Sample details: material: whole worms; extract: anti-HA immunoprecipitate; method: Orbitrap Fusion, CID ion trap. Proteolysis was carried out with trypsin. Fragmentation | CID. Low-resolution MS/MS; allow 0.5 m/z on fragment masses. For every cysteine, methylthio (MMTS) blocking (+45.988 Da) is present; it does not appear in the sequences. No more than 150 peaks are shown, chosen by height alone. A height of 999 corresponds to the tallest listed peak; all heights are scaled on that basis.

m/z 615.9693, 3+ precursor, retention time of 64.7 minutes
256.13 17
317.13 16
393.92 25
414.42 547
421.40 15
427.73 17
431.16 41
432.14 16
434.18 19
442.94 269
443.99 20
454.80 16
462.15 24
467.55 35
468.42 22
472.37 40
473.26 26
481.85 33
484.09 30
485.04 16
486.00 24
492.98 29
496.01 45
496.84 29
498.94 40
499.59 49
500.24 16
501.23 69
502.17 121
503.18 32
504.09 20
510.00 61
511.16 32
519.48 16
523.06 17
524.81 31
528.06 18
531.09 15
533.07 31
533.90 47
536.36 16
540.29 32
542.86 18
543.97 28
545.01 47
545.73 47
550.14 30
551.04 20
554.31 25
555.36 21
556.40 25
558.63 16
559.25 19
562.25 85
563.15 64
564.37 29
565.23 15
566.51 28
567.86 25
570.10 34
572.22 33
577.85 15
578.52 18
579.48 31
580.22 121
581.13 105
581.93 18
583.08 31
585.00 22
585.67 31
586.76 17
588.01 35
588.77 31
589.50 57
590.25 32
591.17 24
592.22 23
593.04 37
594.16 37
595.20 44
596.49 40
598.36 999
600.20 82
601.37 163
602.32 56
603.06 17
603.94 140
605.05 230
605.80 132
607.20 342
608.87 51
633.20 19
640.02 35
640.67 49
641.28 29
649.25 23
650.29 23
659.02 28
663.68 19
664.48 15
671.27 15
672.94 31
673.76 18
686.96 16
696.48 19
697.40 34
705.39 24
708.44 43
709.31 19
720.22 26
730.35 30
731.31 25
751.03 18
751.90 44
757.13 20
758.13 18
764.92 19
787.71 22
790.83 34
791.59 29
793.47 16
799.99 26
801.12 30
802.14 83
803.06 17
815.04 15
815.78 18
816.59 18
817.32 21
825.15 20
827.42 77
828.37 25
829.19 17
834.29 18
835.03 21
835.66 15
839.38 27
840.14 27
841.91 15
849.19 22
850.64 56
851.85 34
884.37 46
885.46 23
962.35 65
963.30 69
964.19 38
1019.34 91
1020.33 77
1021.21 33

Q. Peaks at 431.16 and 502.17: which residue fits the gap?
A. Delta = 71.01; match: alanine (A) (residue mass 71.04).

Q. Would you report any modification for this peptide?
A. No reportable modification.

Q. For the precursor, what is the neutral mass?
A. 1844.886 Da. Working: subtract the proton mass 1.00728 from the m/z, then multiply by 3.

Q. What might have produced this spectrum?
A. GSVTFHCALGPEVANVAK
Confidence in the match: 99%

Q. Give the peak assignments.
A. 414.42 is y8++; 431.16 is y4+; 432.14 is y4+ 13C; 442.94 is y9++; 502.17 is y5+; 503.18 is y5+ 13C; 600.20 is y12-H2O++; 601.37 is y6+; 602.32 is y6+ 13C; 730.35 is y7+; 802.14 is y15++; 827.42 is y8+; 828.37 is y8+ 13C; 849.19 is b8+; 884.37 is y9+; 885.46 is y9+ 13C; 962.35 is b9+; 1019.34 is b10+

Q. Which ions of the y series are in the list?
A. y4, y5, y6, y7, y8, y9 and y15.

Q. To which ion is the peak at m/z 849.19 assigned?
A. Peak m/z 849.19 -> b8+: the first 8 residues (GSVTFHCA), charge 1+.